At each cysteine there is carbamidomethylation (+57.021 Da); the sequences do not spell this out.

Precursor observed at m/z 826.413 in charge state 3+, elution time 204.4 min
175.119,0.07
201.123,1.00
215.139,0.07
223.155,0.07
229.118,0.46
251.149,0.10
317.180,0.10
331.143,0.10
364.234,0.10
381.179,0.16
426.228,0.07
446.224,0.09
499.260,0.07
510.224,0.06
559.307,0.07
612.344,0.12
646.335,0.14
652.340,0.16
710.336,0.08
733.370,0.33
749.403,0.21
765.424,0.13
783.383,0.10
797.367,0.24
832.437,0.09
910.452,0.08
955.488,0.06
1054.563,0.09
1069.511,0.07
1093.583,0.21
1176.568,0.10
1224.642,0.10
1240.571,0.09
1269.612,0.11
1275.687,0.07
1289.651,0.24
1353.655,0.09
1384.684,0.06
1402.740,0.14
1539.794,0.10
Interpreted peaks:
* 381.179 = y3 +SM[Oxidation]K
* 510.224 = y4 +E
* 710.336 = y6 +SL
* 797.367 = y7 +S
* 910.452 = y8 +I
* 1240.571 = y11 +ENS
* 1353.655 = y12 +I
* 229.118 = b2 +DL
* 317.180 = y3-CH4SO
* 446.224 = y4-CH4SO
* 559.307 = y5-CH4SO
* 646.335 = y6-CH4SO
* 733.370 = y7-CH4SO
* 1176.568 = y11-CH4SO
* 1289.651 = y12-CH4SO
* 1402.740 = y13-CH4SO
* 1539.794 = y14-CH4SO
* 201.123 = a2
* 223.155 = internal-IH-CO
* 251.149 = internal-IH
* 364.234 = internal-IHI
Candidate: DLMSGTGVIHIIENSISSLESM[Oxidation]K
Est. probability: 90%
Modified residues: oxidation on M22
Formula: C104H177N27O38S2
Share of listed intensity explained: 66%
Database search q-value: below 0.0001
Source protein: Transforming growth factor-beta-induced protein ig-h3 (A0A3Q0KT37)
Residues: 341-363

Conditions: organism=Schistosoma mansoni. Conditions of this sample: material: male head; time: adult, 45 days after mouse infection; sex: male. Cleaved with trypsin.